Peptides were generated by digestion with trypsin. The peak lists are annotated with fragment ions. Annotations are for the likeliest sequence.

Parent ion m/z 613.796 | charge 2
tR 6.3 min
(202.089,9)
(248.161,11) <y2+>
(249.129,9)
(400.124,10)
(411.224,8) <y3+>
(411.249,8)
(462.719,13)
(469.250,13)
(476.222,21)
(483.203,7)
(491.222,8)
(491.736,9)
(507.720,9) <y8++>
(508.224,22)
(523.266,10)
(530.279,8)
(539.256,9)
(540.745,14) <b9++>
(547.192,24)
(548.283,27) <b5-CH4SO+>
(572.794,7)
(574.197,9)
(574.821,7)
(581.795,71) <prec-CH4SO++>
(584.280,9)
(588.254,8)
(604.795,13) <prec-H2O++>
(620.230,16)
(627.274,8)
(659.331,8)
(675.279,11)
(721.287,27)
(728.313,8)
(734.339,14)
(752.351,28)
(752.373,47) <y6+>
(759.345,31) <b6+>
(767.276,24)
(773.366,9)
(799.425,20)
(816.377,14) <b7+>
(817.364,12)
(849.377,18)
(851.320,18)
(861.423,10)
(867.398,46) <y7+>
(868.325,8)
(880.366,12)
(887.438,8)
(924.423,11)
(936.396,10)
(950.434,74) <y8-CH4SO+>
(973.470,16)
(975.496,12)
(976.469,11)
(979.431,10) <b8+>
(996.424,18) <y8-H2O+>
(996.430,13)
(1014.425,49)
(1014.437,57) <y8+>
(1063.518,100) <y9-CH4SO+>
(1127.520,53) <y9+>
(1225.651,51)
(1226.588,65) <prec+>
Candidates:
1) VLM(+15.99)DHFGYTK [0.99]
Mods: oxidation on M3
Formula: C56H83N13O16S
Intensity explained: 51%
Bond coverage: 8 of 9